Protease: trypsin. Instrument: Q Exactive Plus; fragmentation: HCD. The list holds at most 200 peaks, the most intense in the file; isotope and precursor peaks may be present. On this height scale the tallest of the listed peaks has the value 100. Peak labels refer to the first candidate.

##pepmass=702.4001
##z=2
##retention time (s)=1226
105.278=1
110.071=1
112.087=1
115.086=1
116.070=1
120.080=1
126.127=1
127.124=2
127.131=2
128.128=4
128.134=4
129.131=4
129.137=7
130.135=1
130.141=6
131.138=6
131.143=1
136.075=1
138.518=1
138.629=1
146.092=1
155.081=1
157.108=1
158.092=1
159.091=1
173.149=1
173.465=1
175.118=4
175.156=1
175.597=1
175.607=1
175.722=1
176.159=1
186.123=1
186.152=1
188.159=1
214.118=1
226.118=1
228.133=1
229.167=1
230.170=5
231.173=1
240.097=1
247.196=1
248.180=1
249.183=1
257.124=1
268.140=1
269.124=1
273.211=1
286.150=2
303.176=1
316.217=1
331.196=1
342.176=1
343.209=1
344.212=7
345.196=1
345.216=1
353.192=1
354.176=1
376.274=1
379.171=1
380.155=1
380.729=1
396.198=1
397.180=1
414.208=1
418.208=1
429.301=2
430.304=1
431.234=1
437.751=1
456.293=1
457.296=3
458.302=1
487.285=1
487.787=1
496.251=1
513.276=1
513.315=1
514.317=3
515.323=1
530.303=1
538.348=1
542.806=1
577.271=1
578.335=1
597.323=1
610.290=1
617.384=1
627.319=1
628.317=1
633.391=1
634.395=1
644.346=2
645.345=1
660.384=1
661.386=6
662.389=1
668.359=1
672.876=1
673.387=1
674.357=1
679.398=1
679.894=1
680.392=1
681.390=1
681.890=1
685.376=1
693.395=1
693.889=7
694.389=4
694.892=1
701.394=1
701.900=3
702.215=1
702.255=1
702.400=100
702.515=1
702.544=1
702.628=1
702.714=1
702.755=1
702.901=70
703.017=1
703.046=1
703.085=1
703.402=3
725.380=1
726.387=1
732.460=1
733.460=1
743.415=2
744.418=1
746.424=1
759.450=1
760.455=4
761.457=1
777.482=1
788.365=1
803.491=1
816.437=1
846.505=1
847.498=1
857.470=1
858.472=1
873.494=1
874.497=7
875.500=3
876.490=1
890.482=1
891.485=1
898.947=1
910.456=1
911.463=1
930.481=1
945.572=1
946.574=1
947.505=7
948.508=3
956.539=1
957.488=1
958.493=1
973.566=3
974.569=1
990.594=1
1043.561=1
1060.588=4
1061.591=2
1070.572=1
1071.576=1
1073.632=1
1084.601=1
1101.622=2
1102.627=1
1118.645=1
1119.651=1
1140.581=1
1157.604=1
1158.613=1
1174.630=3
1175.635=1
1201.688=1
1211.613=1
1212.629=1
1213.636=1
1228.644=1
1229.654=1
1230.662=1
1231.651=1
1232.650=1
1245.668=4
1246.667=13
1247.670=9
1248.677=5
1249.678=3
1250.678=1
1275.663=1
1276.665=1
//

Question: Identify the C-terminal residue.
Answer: Arginine (R)

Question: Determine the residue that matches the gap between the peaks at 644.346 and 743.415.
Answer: Gap: 99.069 | Match: valine (V) | Residue mass: 99.068

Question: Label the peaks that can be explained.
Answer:
175.118 y1 +R
303.176 y2 +Q
431.234 y3 +Q
530.303 y4 +V
644.346 y5 +N
743.415 y6 +V
890.482 y7 +F
947.505 y8 +G
1060.588 y9 +L
344.212 b1 +[TMT6plex]-N
457.296 b2 +L
514.317 b3 +G
661.386 b4 +F
760.455 b5 +V
874.497 b6 +N
973.566 b7 +V
1101.622 b8 +Q
157.108 y1-H2O
158.092 y1-NH3
286.150 y2-NH3
414.208 y3-NH3
513.276 y4-NH3
627.319 y5-NH3
930.481 y8-NH3
1043.561 y9-NH3
857.470 b6-NH3
956.539 b7-NH3
1084.601 b8-NH3
316.217 a1
429.301 a2
633.391 a4
732.460 a5
846.505 a6
945.572 a7
1073.632 a8
693.395 parent-H2O 2+
693.889 parent-NH3 2+
702.400 parent 2+
186.123 int. VN-CO
214.118 int. VN
228.133 int. VQ
257.124 int. QQ
342.176 int. NVQ
418.208 int. GFVN
112.087 Imm-R-NH3
120.080 Imm-F
230.170 whole tag
126.127 tag reporter
127.124 tag reporter
127.131 tag reporter
128.128 tag reporter
128.134 tag reporter
129.131 tag reporter
129.137 tag reporter
130.135 tag reporter
130.141 tag reporter
131.138 tag reporter
131.143 tag reporter
231.173 whole tag iso1
345.216 b1 iso1
430.304 a2 iso1
458.302 b2 iso1
515.323 b3 iso1
634.395 a4 iso1
645.345 y5 iso1
662.389 b4 iso1
694.389 parent-NH3 2+ iso1
694.892 parent-NH3 2+ iso2
733.460 a5 iso1
744.418 y6 iso1
761.457 b5 iso1
858.472 b6-NH3 iso1
875.500 b6 iso1
891.485 y7 iso1
946.574 a7 iso1
948.508 y8 iso1
974.569 b7 iso1
1061.591 y9 iso1
1102.627 b8 iso1

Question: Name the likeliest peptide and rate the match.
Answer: [TMT6plex]-NLGFVNVQQR (99%)

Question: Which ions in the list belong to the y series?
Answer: y1, y2, y3, y4, y5, y6, y7, y8 and y9.

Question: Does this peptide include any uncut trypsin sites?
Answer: No site was missed.